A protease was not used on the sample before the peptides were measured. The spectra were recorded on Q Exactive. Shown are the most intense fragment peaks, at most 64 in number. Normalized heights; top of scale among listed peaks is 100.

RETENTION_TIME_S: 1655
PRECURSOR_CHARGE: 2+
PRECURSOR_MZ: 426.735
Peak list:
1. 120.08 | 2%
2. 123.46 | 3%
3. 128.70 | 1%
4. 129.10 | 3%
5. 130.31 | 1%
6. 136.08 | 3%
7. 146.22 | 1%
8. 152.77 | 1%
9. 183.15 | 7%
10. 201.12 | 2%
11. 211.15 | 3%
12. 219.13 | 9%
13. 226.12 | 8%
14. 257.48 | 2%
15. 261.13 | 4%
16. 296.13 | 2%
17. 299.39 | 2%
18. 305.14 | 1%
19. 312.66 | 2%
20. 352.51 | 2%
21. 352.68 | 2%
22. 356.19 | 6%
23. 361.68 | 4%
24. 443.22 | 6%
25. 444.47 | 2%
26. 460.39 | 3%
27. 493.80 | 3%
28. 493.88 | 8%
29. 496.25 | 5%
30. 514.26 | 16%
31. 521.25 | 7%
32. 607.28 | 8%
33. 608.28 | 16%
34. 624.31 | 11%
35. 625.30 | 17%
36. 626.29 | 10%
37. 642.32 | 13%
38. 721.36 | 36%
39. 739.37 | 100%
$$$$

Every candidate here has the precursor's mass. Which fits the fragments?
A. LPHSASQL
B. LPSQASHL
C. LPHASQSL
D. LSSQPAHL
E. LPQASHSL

E; LPQASHSL.

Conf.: 99%
What each peak is:
219.13  y2
356.19  y3
443.22  y4
514.26  y5
642.32  y6
739.37  y7
211.15  b2
721.36  b7
201.12  y2-H2O
496.25  y5-H2O
624.31  y6-H2O
625.30  y6-NH3
312.66  y6-H2O^2
361.68  y7-NH3^2
352.68  b7-NH3^2
183.15  a2
226.12  PQ internal
296.13  ASH internal
521.25  PQASH internal
608.28  PQASHS internal